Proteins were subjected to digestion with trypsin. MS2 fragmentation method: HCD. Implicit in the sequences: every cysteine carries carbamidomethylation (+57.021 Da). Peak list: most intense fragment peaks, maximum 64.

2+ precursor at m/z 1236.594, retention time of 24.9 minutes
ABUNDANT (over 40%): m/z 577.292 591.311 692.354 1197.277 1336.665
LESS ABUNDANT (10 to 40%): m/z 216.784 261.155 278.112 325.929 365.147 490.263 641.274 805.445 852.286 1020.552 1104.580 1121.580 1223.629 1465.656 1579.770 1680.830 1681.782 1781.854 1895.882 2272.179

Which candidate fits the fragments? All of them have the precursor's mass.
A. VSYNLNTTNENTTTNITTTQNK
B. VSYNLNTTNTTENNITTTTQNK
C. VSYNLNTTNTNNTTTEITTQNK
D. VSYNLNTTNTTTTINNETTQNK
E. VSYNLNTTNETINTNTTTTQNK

A (VSYNLNTTNENTTTNITTTQNK). Tally of matched b and y ions: 13 for A, 10 for B, 8 for C, 8 for D and 10 for E.

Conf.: secure, 99%
Fragment ions: 261.155 y2, 278.112 int. YN, 365.147 int. SYN, 490.263 y4, 577.292 b5, 591.311 y5, 692.354 y6, 805.445 y7, 1020.552 y9, 1121.580 y10, 1336.665 y12, 1579.770 y14, 1680.830 y15, 1781.854 y16, 1895.882 y17